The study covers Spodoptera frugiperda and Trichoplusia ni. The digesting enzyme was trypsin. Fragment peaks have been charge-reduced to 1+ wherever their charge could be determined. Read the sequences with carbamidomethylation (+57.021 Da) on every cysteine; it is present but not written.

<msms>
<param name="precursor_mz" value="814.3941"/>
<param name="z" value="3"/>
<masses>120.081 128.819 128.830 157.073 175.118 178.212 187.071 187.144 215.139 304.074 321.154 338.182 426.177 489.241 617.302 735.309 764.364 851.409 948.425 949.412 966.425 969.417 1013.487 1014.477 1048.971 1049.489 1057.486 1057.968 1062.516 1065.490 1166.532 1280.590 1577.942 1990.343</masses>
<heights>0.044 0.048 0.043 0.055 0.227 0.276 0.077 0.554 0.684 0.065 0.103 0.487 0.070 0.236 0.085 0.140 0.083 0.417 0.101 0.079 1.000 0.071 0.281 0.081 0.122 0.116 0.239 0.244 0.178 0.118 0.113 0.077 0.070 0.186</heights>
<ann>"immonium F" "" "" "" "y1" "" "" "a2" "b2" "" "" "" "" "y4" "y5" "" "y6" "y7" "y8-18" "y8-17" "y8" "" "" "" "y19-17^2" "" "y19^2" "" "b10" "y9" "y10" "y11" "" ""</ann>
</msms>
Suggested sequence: TLLPGDHQAEVNTVDSFQGQER
Estimated probability: 99%
Mods: none; Monoisotopic mass: 2440.1619 Da; Share of listed intensity explained: 64%; Bond coverage: 12 of 21; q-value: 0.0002; Precursor neutral mass: 2440.160 Da